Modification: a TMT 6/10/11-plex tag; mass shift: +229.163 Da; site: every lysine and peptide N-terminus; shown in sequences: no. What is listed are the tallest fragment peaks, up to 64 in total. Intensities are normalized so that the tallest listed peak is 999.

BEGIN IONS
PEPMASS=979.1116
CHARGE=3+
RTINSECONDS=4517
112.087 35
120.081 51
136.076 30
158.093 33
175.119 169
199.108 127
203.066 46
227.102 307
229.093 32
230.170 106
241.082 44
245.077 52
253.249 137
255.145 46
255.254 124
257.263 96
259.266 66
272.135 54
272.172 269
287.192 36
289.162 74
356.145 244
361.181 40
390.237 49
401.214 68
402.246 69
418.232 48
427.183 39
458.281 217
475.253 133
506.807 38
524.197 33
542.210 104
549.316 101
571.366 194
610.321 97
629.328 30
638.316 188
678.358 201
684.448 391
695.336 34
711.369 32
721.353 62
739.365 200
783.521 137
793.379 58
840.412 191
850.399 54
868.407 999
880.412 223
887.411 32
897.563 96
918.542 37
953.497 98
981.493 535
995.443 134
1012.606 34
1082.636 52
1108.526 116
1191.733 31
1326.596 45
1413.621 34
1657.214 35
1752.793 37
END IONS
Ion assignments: 112.087: imm. R-NH3 | 120.081: imm. F | 136.076: imm. Y | 158.093: y1-NH3 | 175.119: y1 | 199.108: int(PE-CO) | 203.066: int(DS) | 227.102: int(PE) | 230.170: intact tag | 245.077: int(DE) | 272.135: y2-NH3 | 287.192: b1 | 289.162: y2 | 356.145: int(PEE) | 390.237: a2 | 402.246: y3 | 418.232: b2 | 427.183: int(PEEA) | 475.253: b3 | 542.210: int(PEEAD) | 549.316: y4 | 610.321: a4 | 638.316: b4 | 678.358: y5 | 711.369: a5 | 721.353: b5-H2O | 739.365: b5 | 793.379: y6 | 840.412: a6 | 850.399: b6-H2O | 868.407: b6 | 880.412: y7 | 953.497: a7 | 981.493: b7 | 995.443: y8 | 1108.526: y9 | 1326.596: y11 | 1413.621: y12
Top candidate: GMGYTELPEEADSSMLDSDEFLNR
ID confidence: 99%
PTMs: only the fixed ones; Molecular formula: C121[13C]4H192N29[15N]O47S2; Error: +0.9 ppm; Bonds covered: 18 of 23

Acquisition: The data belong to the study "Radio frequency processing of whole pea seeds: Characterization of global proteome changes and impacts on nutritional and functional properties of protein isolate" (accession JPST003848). The sample material stems from Lathyrus oleraceus subsp. oleraceus. Experimental condition: material: seed protein isolate. The digestion used trypsin. The data come from Q Exactive.